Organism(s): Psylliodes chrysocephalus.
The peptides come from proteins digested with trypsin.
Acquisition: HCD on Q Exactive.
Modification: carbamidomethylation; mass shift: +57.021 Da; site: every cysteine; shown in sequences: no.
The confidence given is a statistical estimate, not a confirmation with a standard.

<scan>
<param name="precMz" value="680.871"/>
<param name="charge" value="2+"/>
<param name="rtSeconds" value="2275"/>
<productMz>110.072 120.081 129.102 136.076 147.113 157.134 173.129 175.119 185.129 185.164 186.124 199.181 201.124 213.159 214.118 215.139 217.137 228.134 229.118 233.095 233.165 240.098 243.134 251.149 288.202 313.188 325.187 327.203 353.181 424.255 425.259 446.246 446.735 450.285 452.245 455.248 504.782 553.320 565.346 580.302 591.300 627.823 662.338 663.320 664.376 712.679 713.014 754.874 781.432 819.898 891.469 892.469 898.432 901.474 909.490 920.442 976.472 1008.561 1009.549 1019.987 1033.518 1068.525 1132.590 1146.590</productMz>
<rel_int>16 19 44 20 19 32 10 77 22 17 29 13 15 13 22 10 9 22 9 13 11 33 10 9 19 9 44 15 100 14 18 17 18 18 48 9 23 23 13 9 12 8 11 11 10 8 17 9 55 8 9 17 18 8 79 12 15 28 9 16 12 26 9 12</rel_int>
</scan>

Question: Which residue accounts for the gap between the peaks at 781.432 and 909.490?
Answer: The residue mass of glutamine (Q) is 128.059, which matches the gap of 128.058.

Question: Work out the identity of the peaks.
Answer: y(1) at 175.119, y(2) at 288.202, y(3) at 425.259, y(4) at 553.320, y(6) at 781.432, y(7) at 909.490, y(7)++ at 455.248, y(8) at 1008.561, y(8)++ at 504.782, b(2) at 240.098, b(3) at 353.181, b(4) at 452.245, b(5) at 580.302, y(7)-H2O at 891.469, y(7)-NH3 at 892.469, y(7)-H2O++ at 446.246, y(7)-NH3++ at 446.735, a(3) at 325.187, a(4) at 424.255, IV-CO internal at 185.164, VE-CO internal at 201.124, IV internal at 213.159, VQ internal at 228.134, VE internal at 229.118, HL internal at 251.149, VQV internal at 327.203, imm(H) at 110.072

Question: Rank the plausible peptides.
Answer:
  (-17.03)-QQIVQVEQHLR (confidence 0.99)